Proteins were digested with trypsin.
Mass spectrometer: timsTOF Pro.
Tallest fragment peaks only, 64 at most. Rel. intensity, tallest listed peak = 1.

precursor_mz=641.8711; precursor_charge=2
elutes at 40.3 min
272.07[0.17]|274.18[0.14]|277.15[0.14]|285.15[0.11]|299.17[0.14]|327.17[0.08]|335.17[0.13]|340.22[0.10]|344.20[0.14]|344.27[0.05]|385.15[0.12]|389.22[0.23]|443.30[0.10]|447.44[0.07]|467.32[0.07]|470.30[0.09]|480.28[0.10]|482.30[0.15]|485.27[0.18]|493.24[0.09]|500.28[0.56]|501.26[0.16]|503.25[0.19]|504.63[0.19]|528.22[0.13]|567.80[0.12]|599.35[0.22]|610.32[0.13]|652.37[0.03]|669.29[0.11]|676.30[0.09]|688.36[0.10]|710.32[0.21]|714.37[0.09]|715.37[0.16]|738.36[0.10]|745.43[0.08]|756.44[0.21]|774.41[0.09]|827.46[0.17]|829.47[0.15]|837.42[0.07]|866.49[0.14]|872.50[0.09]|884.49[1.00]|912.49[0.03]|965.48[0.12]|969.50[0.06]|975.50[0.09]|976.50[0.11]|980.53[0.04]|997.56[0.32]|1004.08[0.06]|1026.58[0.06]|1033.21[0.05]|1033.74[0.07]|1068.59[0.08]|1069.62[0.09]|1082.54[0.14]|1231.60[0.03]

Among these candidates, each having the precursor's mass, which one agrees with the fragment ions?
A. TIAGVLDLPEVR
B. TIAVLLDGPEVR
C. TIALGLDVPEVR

Choice C (TIALGLDVPEVR).

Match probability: 99%
Identified fragments:
274.18	y2
500.28	y4
599.35	y5
714.37	y6
827.46	y7
884.49	y8
997.56	y9
1068.59	y10
866.49	y8-H2O
980.53	y9-NH3